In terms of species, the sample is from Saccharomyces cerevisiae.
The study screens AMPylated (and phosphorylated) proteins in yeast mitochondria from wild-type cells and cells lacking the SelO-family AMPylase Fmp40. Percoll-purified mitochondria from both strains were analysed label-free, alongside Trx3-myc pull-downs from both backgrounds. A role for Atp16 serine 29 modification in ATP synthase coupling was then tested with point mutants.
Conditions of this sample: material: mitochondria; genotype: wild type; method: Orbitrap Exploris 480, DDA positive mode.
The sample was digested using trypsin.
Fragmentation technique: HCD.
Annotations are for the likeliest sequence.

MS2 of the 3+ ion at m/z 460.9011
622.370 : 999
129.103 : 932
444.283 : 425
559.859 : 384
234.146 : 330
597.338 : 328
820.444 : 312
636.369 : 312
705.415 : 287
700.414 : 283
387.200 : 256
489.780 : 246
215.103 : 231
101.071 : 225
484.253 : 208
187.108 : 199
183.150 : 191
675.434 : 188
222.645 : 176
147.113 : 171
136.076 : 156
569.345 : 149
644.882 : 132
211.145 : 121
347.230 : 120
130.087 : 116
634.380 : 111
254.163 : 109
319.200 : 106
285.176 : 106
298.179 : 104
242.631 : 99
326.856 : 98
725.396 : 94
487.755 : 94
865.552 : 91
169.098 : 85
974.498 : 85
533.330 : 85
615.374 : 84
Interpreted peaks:
- 147.11: y1 +K
- 974.50: y8
- 487.76: y8²⁺
- 187.11: b2 +VS
- 129.10: y1-H2O
- 130.09: y1-NH3
- 169.10: b2-H2O
- 136.08: imm. Y
Rank 1: VSGYPMKENEVK 0.90
Modified residues: none | Precursor mass error: +4.3 ppm | Bonds covered: 3 of 11 | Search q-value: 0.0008 | Protein match: tRNA threonylcarbamoyladenosine dehydratase 1 (TCD1, P38756) | Position in protein: 301-312 | Organism: Saccharomyces cerevisiae | Neutral mass: 1379.681 Da | Residues the ladder does not order: V1-S2, G3-Y4, P5-V11
Probable second peptide in the scan: VDATTITAK (2+, m/z 460.26): b2 215.10, y3 319.20, y5 533.33, y6 634.38, y7 705.42, y8 820.44